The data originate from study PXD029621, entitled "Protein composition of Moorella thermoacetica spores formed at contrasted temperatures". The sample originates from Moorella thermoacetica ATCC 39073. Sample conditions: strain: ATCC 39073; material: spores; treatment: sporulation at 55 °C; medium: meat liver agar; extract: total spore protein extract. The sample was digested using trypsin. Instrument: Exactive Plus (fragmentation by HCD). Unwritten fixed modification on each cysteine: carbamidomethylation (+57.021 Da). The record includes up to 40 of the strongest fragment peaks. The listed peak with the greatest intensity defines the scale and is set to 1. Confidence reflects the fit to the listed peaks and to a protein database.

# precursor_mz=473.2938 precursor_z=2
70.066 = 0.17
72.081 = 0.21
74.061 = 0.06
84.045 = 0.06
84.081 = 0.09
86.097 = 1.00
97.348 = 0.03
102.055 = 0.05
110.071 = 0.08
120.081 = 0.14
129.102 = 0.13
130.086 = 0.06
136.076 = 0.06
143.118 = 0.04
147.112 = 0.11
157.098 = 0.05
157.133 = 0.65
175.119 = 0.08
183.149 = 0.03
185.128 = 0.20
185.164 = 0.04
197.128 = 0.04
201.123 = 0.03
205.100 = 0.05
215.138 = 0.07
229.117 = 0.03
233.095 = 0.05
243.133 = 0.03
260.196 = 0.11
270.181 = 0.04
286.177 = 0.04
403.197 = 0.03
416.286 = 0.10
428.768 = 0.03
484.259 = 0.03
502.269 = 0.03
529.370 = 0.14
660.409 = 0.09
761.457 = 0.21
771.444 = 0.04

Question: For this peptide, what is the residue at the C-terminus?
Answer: Lysine, i.e. K.

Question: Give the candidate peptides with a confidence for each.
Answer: ALTMLGVLK (prob. 0.99)

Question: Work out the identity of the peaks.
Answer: V immonium (72.081) | T immonium (74.061) | K-NH3 immonium (84.081) | L/I immonium (86.097) | y1-H2O (129.102) | y1-NH3 (130.086) | y1 (147.112) | GV internal (157.098) | a2 (157.133) | b2 (185.128) | LT-H2O internal (197.128) | TM-CO internal (205.100) | LT internal (215.138) | TM internal (233.095) | y2 (260.196) | LGV internal (270.181) | b3 (286.177) | TMLG internal (403.197) | y4 (416.286) | y8-H2O²⁺ (428.768) | y5 (529.370) | y6 (660.409) | y7 (761.457)

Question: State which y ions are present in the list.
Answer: y1, y2, y4, y5, y6 and y7.

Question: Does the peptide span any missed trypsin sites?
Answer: There are none.

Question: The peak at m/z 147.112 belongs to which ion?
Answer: Ion y1 is the peak at m/z 147.112: the last residue (K), charge 1+.

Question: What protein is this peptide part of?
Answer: Cell shape-determining protein MreB (mreB, Q2RFY6), residues 323 to 331 (other genes whose proteins hold it: 1).